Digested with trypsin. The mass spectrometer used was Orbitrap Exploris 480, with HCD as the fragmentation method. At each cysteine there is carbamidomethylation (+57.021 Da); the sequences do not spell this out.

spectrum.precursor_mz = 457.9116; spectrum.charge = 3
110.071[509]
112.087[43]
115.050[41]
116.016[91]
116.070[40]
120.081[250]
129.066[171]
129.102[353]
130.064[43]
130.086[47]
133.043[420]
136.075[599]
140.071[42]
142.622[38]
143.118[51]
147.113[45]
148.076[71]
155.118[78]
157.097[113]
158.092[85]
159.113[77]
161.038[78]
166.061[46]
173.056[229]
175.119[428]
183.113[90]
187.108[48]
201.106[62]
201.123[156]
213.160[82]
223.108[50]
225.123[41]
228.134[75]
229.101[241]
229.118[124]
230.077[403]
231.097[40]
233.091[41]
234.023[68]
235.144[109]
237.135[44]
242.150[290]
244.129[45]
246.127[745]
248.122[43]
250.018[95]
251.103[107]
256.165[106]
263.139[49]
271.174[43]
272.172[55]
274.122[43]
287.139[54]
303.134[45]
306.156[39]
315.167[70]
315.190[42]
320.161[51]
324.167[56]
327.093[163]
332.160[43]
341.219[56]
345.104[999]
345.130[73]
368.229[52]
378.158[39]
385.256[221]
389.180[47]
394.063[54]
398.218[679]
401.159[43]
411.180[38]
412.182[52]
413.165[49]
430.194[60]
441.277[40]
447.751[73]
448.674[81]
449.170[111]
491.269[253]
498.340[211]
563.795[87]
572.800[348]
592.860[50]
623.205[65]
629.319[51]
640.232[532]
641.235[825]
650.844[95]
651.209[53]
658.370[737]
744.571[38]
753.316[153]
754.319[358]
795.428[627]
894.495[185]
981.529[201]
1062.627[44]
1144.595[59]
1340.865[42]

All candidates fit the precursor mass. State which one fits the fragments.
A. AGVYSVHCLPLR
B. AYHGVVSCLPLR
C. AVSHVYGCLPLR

Option A. For the b and y ions, the match counts are 15 for A, 5 for B and 5 for C.

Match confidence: very high, 99%
Matched peaks: {"y5": 658.370, "y6(2+)": 398.218, "y6": 795.428, "imm Y": 136.075, "imm H": 110.071, "y1": 175.119, "imm C(cam)": 133.043, "y9(2+)": 572.800, "y8(2+)": 491.269, "y3": 385.256, "y4": 498.340, "y8": 981.529, "y7": 894.495, "b2": 129.066, "y11(2+)": 650.844, "y9-18(2+)": 563.795, "y1-17": 158.092, "b3": 228.134, "y7(2+)": 447.751, "y9": 1144.595, "internal SVH": 324.167, "y3-17": 368.229, "internal GVY": 320.161, "imm R-17": 112.087, "y2-17": 271.174, "internal SVH-18": 306.156, "internal HCL": 411.180}